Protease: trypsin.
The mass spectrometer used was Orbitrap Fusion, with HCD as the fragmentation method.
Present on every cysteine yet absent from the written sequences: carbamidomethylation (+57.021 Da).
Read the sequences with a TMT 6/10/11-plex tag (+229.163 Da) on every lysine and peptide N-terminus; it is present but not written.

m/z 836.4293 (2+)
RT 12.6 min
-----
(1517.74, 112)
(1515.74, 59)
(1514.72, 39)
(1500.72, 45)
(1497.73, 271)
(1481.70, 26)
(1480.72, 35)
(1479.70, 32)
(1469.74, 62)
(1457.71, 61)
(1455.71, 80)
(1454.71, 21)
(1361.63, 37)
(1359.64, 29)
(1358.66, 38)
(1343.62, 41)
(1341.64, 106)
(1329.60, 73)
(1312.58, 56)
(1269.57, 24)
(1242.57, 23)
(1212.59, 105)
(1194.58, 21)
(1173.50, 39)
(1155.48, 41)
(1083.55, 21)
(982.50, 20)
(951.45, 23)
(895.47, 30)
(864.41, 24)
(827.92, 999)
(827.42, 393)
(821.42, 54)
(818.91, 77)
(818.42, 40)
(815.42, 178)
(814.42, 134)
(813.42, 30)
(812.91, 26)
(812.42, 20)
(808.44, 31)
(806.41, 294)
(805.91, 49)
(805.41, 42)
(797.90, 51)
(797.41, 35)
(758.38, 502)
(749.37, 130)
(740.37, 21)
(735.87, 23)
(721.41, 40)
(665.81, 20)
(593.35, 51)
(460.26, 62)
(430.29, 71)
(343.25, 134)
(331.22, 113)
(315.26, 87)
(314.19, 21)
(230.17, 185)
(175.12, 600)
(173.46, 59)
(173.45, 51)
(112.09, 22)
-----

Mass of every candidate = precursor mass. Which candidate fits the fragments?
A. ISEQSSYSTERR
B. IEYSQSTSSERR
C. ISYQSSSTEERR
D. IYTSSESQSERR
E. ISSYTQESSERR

C: ISYQSSSTEERR. Ion matches (b and y): 11 for A, 9 for B, 19 for C, 9 for D and 11 for E.

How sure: 99%
What each peak is:
y(1) 175.12
y(2) 331.22
y(3) 460.26
y(7) 864.41
y(8) 951.45
y(10) 1242.57
y(11) 1329.60
b(1) 343.25
b(2) 430.29
b(3) 593.35
b(4) 721.41
b(5) 808.44
b(6) 895.47
b(7) 982.50
b(8) 1083.55
b(9) 1212.59
b(10) 1341.64
b(11) 1497.73
b(11)++ 749.37
y(2)-NH3 314.19
y(11)-NH3 1312.58
b(9)-H2O 1194.58
b(11)-NH3 1480.72
b(11)-H2O++ 740.37
a(1) 315.26
a(11) 1469.74
precursor-H2O++ 827.42
precursor-NH3++ 827.92
Imm-R-NH3 112.09
cleaved tag 230.17